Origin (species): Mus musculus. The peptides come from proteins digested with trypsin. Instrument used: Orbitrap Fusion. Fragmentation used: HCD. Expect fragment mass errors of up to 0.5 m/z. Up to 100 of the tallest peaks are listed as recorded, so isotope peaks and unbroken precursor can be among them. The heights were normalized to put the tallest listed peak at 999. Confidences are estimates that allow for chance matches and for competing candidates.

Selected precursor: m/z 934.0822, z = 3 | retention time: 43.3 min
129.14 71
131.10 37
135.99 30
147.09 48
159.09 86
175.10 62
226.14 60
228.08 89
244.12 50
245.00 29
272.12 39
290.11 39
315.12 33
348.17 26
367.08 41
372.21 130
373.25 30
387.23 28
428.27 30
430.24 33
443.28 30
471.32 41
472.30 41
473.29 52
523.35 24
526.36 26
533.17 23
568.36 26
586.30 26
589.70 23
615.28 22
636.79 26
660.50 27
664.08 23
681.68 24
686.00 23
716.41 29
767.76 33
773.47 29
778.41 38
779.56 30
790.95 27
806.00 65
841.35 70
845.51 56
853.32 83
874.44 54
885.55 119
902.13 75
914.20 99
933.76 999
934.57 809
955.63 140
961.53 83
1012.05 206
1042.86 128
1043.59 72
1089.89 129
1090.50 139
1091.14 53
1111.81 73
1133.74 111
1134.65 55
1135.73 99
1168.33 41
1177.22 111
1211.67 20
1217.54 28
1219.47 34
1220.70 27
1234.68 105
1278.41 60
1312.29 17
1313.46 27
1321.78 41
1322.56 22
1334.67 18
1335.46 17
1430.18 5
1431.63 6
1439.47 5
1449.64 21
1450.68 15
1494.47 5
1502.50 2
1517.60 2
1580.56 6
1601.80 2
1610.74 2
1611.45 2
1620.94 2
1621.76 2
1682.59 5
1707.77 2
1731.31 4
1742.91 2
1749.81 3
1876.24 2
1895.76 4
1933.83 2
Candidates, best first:
1) ASSSDSSGVIDLTMDDEESGTTQDPKK, probability 98%
Theoretical neutral mass: 2799.2240 Da
Precursor mass error: +0.3 ppm
Explained intensity: 37%
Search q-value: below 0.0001
Organism: Mus musculus
Neutral mass: 2799.225 Da
Fragment assignments:
1012.05  y18++
955.63  y17++
1090.50  y10
372.21  y3
1089.89  y20++
1042.86  b21++
1133.74  y21++
1177.22  y22++
1234.68  y23++
228.08  b3-H2O
159.09  b2
961.53  y9
129.14  y1-H2O
841.35  y15++
1278.41  y24++
874.44  y8
244.12  y4++
147.09  y1
1321.78  y25++
778.41  b9
131.10  a2
1219.47  y11
430.24  b5-H2O
315.12  b4-H2O
373.25  y3 isotope
716.41  y6
790.95  y14++
615.28  y5
1449.64  y13
1334.67  y12
1450.68  y13 isotope
1580.56  y14
1431.63  y13-H2O
1682.59  a17